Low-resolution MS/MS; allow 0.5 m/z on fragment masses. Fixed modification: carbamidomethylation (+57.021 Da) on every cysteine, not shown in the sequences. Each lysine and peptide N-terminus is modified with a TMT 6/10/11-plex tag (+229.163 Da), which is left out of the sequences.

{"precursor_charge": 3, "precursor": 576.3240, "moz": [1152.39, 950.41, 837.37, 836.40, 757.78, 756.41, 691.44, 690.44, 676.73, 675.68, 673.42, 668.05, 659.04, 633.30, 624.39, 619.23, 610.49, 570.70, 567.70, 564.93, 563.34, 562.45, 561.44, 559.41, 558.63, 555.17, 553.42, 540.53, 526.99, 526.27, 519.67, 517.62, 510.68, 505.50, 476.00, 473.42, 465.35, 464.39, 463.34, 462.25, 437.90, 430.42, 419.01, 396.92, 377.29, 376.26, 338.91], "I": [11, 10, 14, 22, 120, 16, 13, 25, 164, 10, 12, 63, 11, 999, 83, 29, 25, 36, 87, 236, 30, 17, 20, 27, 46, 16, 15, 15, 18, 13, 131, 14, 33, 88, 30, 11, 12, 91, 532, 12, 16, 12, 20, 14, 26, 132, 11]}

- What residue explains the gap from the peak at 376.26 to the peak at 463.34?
  Peak-to-peak difference 87.08; matches serine (S), residue mass 87.03.

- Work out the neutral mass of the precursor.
  1725.950 Da, obtained as 3 × (m/z − 1.00728).

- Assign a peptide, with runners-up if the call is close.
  {"FSVLCNSNISK": "99%"}

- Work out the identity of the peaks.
  m/z 376.26: y1 +K
m/z 463.34: y2 +S
m/z 690.44: y4 +NI
m/z 377.29: b1 +F
m/z 563.34: b3 +SV
m/z 836.40: b5 +LC
m/z 476.00: b6^2+ +N
m/z 519.67: b7^2+ +S
m/z 633.30: b9^2+ +NI
m/z 676.73: b10^2+ +S
m/z 567.70: b8-18^2+ or b8-17^2+
m/z 464.39: y2 iso1
m/z 691.44: y4 iso1
m/z 837.37: b5 iso1

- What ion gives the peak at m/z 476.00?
  The annotation at m/z 476.00 is b6^2+, which stands for the first 6 residues (FSVLCN), charge 2+.

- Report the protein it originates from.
  Exosome complex exonuclease RRP6 (RRP6, Q12149), residues 549 to 559.